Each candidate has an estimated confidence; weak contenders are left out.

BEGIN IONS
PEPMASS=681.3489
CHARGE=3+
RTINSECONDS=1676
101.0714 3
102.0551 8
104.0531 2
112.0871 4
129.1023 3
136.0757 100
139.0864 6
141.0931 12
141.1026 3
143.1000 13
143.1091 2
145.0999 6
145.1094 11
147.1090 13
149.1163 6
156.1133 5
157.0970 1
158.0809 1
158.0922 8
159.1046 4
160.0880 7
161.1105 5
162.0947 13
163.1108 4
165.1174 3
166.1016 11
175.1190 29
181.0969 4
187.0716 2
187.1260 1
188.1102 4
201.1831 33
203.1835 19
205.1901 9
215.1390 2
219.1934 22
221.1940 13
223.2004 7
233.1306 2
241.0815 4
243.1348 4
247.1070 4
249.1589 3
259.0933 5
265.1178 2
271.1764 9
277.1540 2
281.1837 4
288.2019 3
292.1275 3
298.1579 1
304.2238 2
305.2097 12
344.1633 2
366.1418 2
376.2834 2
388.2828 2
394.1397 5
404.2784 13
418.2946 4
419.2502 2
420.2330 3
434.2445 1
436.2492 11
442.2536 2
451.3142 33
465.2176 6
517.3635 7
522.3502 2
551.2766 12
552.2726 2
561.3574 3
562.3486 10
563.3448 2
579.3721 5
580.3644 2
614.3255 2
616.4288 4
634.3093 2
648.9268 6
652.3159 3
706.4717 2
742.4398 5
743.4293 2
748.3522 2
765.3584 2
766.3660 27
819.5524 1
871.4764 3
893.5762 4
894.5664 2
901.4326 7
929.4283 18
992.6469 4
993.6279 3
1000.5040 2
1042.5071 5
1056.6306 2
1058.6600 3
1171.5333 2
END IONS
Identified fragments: 451.3142 -> y1 +K(+304.21), 579.3721 -> y2 +Q, 742.4398 -> y3 +Y, 871.4764 -> y4 +E, 436.2492 -> b1 +(+304.21)-M, 551.2766 -> b2 +N(+0.98), 652.3159 -> b3 +T, 766.3660 -> b4 +N, 929.4283 -> b5 +Y, 1042.5071 -> b6 +L, 562.3486 -> y2-NH3, 634.3093 -> b3-H2O, 748.3522 -> b4-H2O, 901.4326 -> a5, 101.0714 -> immonium Q, 102.0551 -> immonium E, 104.0531 -> immonium M, 136.0757 -> immonium Y, 305.2097 -> intact tag
Peptide call: (+304.21)-MN(+0.98)TNYLEEYQK(+304.21)
Reliability: confident, 99%
PTMs: an iTRAQ 8-plex tag on the N-terminus, deamidation on N2 and an iTRAQ 8-plex tag on K11; Formula: C76[13C]14H140N20[15N]2O29S; Calculated monoisotopic mass: 2041.0288 Da; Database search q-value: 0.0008; Protein match: Thylakoid-associated protein (MAE_21600, B0JFX7); Order not shown by the fragments: none

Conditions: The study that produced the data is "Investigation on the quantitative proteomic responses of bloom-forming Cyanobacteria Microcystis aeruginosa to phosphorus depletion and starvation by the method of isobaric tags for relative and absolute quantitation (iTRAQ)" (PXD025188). Source species: Microcystis aeruginosa. Digestion protease: trypsin. Which instrument and fragmentation? Q Exactive HF and HCD.